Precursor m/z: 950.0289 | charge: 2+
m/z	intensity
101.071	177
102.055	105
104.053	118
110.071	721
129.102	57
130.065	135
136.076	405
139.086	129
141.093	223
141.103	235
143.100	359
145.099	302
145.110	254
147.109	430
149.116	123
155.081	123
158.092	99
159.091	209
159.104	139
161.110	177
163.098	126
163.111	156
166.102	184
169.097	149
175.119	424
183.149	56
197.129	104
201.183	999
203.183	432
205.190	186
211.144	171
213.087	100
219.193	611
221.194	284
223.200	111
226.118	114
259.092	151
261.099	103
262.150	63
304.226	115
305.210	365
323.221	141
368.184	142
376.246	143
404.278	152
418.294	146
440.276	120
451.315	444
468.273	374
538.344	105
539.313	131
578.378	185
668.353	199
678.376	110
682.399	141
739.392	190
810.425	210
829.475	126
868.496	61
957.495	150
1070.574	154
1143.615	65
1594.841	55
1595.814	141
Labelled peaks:
* 451.32 = y1 +K(+304.21)
* 538.34 = y2 +S
* 682.40 = y4 +GS
* 829.48 = y5 +F
* 468.27 = b1 +(+304.21)-Y
* 539.31 = b2 +A
* 668.35 = b3 +E
* 739.39 = b4 +A
* 810.43 = b5 +A
* 957.50 = b6 +F
* 1070.57 = b7 +L
* 1143.62 = y8-NH3
* 440.28 = a1
* 102.06 = imm E
* 136.08 = imm Y
* 305.21 = tag ion
Potential peptides:
1. (+304.21)-YAEAAFLFGSSK(+304.21), 99%
Modifications: an iTRAQ 8-plex tag on the N-terminus and an iTRAQ 8-plex tag on K12; Chemical formula: C75[13C]14H135N19[15N]2O24; Share of listed intensity explained: 25%; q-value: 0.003; Protein match: Uncharacterized protein (PCOR1329_LOCUS79607, A0ABN9XUZ9); Position in protein: 125-136; Measured neutral mass: 1898.043 Da; Residues whose order the peaks leave open: G9-S10

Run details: Origin (species): Prorocentrum donghaiense. The sample: material: cells; medium: K medium in filtered seawater (30 psu); itraq mix: 19, 22, 25 and 28 °C, two biological replicates each. Digestion protease: trypsin. Instrument: Q Exactive, HCD.